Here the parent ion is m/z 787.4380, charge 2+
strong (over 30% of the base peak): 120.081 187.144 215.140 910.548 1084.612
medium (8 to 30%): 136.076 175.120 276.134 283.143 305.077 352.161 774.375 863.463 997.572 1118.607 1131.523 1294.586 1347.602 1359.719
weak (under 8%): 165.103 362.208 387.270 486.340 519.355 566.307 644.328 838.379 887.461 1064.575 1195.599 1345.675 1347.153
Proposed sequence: TLFQSSPNNVVLVR - near certain
Modifications: none
Formula: C70H116N20O21
Precursor mass error: -0.6 ppm
Explained intensity: 64%
Order taken from the database: T1-L2, P7-V10, L12-V13
Fragment ions: 120.081 imm F, 175.120 y1, 187.144 a2, 215.140 b2, 276.134 int(FQ), 362.208 b3, 387.270 y3, 486.340 y4, 910.548 y8, 997.572 y9, 1084.612 y10, 1359.719 y12

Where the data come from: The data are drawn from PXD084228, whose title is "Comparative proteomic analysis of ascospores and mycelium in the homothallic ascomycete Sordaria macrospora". Organism: Sordaria macrospora. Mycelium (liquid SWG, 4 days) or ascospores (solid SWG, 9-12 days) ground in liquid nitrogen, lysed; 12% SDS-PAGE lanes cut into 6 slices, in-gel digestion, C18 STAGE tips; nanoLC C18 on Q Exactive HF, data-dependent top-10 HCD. Experimental condition: genotype: wild type; medium: SWG medium. Proteolysis was carried out with trypsin. Recorded with HCD fragmentation (instrument: Q Exactive HF).